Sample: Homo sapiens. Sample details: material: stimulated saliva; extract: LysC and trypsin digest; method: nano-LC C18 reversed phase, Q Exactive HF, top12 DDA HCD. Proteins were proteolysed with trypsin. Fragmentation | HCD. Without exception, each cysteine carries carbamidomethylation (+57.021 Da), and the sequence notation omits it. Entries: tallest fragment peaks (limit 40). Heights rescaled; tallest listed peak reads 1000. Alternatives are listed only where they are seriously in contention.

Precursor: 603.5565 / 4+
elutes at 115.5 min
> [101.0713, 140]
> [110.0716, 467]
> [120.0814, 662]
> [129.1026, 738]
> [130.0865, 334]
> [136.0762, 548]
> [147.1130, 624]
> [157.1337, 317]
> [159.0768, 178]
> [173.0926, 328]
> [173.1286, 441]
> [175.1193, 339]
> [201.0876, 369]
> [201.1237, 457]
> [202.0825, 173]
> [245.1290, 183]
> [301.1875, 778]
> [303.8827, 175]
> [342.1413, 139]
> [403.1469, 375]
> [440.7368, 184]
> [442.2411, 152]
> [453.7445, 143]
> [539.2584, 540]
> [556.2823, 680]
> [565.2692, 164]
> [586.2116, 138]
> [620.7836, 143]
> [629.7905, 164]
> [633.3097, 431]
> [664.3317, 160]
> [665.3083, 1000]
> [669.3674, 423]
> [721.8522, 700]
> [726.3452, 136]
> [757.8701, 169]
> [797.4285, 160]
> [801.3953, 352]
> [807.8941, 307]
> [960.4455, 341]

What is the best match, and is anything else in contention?
KQNANLQTAIAEAEQHGEM(ox)ALK, secure

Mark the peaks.
y1 (147.1130), y6 (664.3317), y7 (801.3953), y10 2+ (565.2692), y11 2+ (629.7905), y12 2+ (665.3083), y13 2+ (721.8522), y15 2+ (807.8941), b4 (442.2411), b5 (556.2823), b6 (669.3674), b7 (797.4285), y1-H2O (129.1026), y1-NH3 (130.0865), y11-H2O 2+ (620.7836), y12-CH4SO 2+ (633.3097), b5-NH3 (539.2584), b8-H2O 2+ (440.7368), TA internal (173.0926), AE internal (201.0876), Imm-Q (101.0713), Imm-H (110.0716)

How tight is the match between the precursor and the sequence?
Referenced to the computed m/z of 603.5550, the error is +2.4 ppm.